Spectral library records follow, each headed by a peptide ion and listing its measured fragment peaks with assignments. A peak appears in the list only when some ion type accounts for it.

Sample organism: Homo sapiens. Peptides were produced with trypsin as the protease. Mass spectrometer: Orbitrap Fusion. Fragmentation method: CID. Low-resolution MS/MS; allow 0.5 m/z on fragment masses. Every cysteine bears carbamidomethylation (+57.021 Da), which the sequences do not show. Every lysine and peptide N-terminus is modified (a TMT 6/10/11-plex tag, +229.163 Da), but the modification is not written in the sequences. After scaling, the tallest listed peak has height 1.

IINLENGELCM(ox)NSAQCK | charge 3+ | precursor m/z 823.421
[376.39, 0.300] "y1"
[377.35, 0.061] "y1 iso1"
[536.36, 0.549] "y2"
[537.55, 0.176] "y2 iso1"
[557.06, 0.155] "b8(2+)"
[570.48, 0.064] "b3"
[622.64, 0.400] "y8(2+)"
[664.42, 0.443] "y3"
[679.11, 0.287] "y9(2+)"
[683.45, 0.119] "b4"
[684.61, 0.067] "b4 iso1"
[693.46, 0.077] "b10(2+)"
[735.35, 0.303] "y4"
[772.21, 0.170] "y11(2+)"
[812.54, 1.000] "b5"
[867.90, 0.650] "b13(2+)"
[926.37, 0.181] "b6"
[927.45, 0.113] "b6 iso1"
[949.90, 0.080] "y14(2+)"
[967.32, 0.153] "b15(2+)"
[1038.04, 0.073] "b16-H2O(2+)"
[1047.14, 0.424] "b16(2+)"
[1385.63, 0.078] "b10"
[1386.66, 0.075] "b10 iso1"
Reliability: high, 90%

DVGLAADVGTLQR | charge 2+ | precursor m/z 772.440
[345.24, 0.147] "b1"
[444.29, 0.066] "b2"
[501.25, 0.096] "b3"
[574.33, 0.065] "y5"
[586.36, 0.101] "a4"
[614.46, 0.196] "b4"
[657.32, 0.050] "a5"
[667.29, 0.045] "b5-H2O"
[673.33, 1.000] "y6"
[674.31, 0.157] "y6 iso1"
[685.34, 0.224] "b5"
[686.31, 0.078] "b5 iso1"
[763.55, 0.321] "prec-H2O(2+)"
[788.26, 0.068] "y7"
[859.38, 0.115] "y8"
[871.52, 0.965] "b7"
[970.26, 0.084] "b8"
[1100.37, 0.168] "y11"
[1101.39, 0.042] "y11 iso1"
Reliability: very high, 99%

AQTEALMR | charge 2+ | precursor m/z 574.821
[175.16, 0.140] "y1"
[273.25, 0.090] "a1"
[289.13, 0.144] "y2-NH3"
[301.25, 0.182] "b1"
[306.25, 0.041] "y2"
[402.24, 0.073] "y3-NH3"
[419.42, 0.031] "y3"
[429.32, 0.137] "b2"
[430.22, 0.028] "b2 iso1"
[473.26, 0.054] "y4-NH3"
[490.30, 0.704] "y4"
[491.33, 0.128] "y4 iso1"
[502.31, 0.038] "a3"
[512.36, 0.029] "b3-H2O"
[566.05, 0.803] "prec-H2O(2+)"
[619.30, 0.077] "y5"
[620.28, 0.024] "y5 iso1"
[631.33, 0.123] "a4"
[641.37, 0.058] "b4-H2O"
[659.42, 0.710] "b4"
[720.36, 0.183] "y6"
[730.48, 0.720] "b5"
[843.60, 1.000] "b6"
[848.61, 0.296] "y7"
[974.44, 0.502] "b7"
Reliability: very high, 99%